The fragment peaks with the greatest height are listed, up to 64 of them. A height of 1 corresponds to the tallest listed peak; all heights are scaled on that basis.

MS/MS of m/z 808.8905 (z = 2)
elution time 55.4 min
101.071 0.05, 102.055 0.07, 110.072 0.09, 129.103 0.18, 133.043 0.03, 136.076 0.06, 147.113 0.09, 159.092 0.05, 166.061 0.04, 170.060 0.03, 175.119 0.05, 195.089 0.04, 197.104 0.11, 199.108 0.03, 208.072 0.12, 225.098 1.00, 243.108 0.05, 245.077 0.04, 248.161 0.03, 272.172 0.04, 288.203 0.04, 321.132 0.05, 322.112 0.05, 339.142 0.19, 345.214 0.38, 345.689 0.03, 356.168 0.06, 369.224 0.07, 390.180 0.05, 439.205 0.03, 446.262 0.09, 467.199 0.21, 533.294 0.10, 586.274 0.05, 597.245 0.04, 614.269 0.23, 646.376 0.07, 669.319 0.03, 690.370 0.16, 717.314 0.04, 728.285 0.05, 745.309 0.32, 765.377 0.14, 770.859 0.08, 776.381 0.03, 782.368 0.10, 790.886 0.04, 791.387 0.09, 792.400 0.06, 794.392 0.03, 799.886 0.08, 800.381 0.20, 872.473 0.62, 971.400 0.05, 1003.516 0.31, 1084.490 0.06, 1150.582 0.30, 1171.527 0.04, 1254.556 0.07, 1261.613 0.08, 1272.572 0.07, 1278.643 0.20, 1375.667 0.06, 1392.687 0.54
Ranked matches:
  SHNQFMPELSTPTK, firm, 99%
Modified residues: none | Monoisotopic mass: 1615.7664 Da | Intensity explained: 83% | Backbone bonds with an ion: 12 of 13 | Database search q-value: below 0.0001 | Neutral mass: 1615.766 Da | Stretches of unproven order: P7-E8
Fragment matches:
Q immonium: 101.071
E immonium: 102.055
H immonium: 110.072
y1-H2O: 129.103
y1: 147.113
a2: 197.104
TP internal: 199.108
b2: 225.098
NQ internal: 243.108
y2: 248.161
b3-H2O: 321.132
b3-NH3: 322.112
b3: 339.142
y3: 345.214
NQF internal: 390.180
a4: 439.205
y4: 446.262
b4: 467.199
y5: 533.294
a5: 586.274
b5-NH3: 597.245
b5: 614.269
y6: 646.376
a6: 717.314
b6-NH3: 728.285
b6: 745.309
y13(2+): 765.377
precursor-H2O(2+): 799.886
precursor-NH3(2+): 800.381
y8: 872.473
b8: 971.400
y9: 1003.516
b9: 1084.490
y10: 1150.582
b10: 1171.527
b11-H2O: 1254.556
y11-NH3: 1261.613
b11: 1272.572
y11: 1278.643
y12-NH3: 1375.667
y12: 1392.687

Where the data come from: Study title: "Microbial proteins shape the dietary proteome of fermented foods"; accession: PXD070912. Recorded for this sample: material: tempeh; extract: SDS lysate, S-Trap tryptic peptides. Digestion protease: trypsin. Mass spectrometer Orbitrap Exploris 480, fragmentation HCD.